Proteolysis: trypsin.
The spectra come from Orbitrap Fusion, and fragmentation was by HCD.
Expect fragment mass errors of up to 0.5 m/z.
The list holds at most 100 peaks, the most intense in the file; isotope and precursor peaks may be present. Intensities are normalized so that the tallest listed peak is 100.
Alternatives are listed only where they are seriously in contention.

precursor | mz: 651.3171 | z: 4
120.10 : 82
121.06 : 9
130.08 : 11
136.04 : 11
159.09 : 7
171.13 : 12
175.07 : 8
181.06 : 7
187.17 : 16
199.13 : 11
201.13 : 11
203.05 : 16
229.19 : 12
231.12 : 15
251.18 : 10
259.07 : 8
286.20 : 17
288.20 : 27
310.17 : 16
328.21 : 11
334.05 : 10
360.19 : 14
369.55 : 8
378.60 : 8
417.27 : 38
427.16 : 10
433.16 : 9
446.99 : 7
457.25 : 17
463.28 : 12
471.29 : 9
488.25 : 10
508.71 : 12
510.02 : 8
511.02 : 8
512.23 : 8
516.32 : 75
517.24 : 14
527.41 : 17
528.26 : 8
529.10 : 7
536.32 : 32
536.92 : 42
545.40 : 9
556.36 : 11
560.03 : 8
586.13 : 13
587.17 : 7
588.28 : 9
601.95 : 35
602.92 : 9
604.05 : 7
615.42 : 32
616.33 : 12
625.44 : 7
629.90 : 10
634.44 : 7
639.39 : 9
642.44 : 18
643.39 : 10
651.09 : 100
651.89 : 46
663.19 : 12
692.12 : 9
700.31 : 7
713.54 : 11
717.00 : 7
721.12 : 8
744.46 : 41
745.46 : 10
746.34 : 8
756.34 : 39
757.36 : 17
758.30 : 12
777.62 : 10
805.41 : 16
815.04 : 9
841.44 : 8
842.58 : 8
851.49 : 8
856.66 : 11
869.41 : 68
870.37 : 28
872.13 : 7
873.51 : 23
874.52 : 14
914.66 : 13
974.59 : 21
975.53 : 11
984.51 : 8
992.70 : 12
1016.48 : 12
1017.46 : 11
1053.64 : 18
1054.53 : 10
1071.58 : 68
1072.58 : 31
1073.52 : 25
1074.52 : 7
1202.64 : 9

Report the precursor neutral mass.
Applying (m/z − 1.00728) × 4 yields 2601.239 Da.

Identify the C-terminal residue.
Arginine, written R.

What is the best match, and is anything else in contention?
LHNM(ox)EDLFGEVMVPTEEVVEIR
Estimated probability: 0.99
Competing matches: none

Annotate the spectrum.
175.07 y1 | 288.20 y2 | 417.27 y3 | 516.32 y4 | 615.42 y5 | 744.46 y6 | 873.51 y7 | 974.59 y8 | 1071.58 y9 | 536.32 y9^2+ | 251.18 b2 | 756.34 b6 | 869.41 b7 | 1016.48 b8 | 1202.64 b10 | 601.95 b10^2+ | 717.00 b12^2+ | 815.04 b14^2+ | 841.44 a7 | 642.44 b11-H2O^2+ or y11-H2O^2+ | 120.10 F immonium | 517.24 y4 isotope | 616.33 y5 isotope | 745.46 y6 isotope | 757.36 b6 isotope | 870.37 b7 isotope | 874.52 y7 isotope | 975.53 y8 isotope | 1072.58 y9 isotope

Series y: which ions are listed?
y1, y2, y3, y4, y5, y6, y7, y8 and y9.

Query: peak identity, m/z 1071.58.
The m/z 1071.58 peak is y9, meaning the last 9 residues (PTEEVVEIR), charge 1+.

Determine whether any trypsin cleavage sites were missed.
It has none.

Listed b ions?
b2, b6, b7, b8, b10, b12 and b14.